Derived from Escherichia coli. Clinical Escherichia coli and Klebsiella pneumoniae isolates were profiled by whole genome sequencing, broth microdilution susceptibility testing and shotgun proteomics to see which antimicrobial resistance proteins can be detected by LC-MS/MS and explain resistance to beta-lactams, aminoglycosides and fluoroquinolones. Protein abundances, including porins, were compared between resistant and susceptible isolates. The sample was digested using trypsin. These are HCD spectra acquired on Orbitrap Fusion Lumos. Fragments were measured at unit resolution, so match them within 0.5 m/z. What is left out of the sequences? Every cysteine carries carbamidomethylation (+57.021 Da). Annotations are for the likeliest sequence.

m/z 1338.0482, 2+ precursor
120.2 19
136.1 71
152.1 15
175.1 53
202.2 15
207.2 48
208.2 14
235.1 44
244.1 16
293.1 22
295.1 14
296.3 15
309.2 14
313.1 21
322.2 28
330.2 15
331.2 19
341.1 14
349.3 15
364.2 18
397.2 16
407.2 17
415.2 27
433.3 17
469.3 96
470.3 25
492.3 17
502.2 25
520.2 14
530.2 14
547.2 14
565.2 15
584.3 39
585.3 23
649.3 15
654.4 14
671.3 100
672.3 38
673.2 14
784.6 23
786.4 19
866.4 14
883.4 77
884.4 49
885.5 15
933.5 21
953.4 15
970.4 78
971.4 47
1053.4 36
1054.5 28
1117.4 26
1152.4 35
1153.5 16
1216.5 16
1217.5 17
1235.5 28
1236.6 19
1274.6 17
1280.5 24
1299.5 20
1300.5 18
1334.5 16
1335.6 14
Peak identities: 120.2 -> F immonium, 136.1 -> Y immonium, 175.1 -> y1, 207.2 -> a2, 235.1 -> b2, 322.2 -> y2, 364.2 -> b3, 469.3 -> y3, 470.3 -> y3 13C, 547.2 -> b5-H2O, 565.2 -> b5, 584.3 -> y4, 654.4 -> y5-NH3, 671.3 -> y5, 672.3 -> y5 13C, 786.4 -> y6, 866.4 -> y7-NH3, 883.4 -> y7, 884.4 -> y7 13C, 953.4 -> b9-NH3 or y8-NH3, 970.4 -> y8 or b9, 1117.4 -> y9, 1216.5 -> y10
Ranking: {"AYENSFSGNQDVM[Oxidation]VM[Oxidation]SPDSDFFR": "99%"}
Molecular formula: C114H163N29O42S2
Error: -5.0 ppm
Matched intensity: 53%
Cleavages seen: 12 of 22
Source protein: Modulator of FtsH protease HflC (hflC, P0ABC5)
Observed mass: 2674.082 Da